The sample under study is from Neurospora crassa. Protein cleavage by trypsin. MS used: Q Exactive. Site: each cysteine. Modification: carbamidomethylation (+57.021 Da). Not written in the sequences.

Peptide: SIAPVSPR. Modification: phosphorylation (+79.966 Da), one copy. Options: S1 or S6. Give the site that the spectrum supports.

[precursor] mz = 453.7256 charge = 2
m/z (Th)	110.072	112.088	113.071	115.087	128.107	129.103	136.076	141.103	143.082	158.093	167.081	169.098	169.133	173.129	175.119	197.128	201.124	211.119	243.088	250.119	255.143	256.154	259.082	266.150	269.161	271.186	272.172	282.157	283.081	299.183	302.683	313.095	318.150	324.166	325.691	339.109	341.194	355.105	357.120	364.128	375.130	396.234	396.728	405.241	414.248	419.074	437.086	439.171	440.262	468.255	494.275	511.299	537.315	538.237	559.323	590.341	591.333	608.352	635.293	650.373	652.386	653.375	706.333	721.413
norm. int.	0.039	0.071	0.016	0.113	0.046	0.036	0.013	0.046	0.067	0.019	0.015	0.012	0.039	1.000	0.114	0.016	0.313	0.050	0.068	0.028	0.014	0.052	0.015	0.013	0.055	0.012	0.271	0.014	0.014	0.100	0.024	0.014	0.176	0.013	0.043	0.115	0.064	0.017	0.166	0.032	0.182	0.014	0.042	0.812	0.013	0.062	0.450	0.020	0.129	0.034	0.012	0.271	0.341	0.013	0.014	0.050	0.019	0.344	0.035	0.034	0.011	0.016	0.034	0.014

The modification is on S6: SIAPVS[Phospho]PR. Agreement with b2 at 201.124, y5 2+ at 318.150 and y5 at 635.293 is found for S6 but not for S1.

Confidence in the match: near certain
Matched peaks: 175.119 = y1 | 272.172 = y2 | 439.171 = y3 | 538.237 = y4 | 635.293 = y5 | 318.150 = y5 2+ | 706.333 = y6 | 201.124 = b2 | 158.093 = y1-NH3 | 255.143 = y2-NH3 | 341.194 = y3-H3PO4 | 440.262 = y4-H3PO4 | 537.315 = y5-H3PO4 | 269.161 = y5-H3PO4 2+ | 608.352 = y6-H3PO4 | 173.129 = a2 | 141.103 = internal-AP-CO | 169.098 = internal-AP | 169.133 = internal-PV-CO | 197.128 = internal-PV | 364.128 = internal-PVS[Phospho] | 112.088 = R-NH3 immonium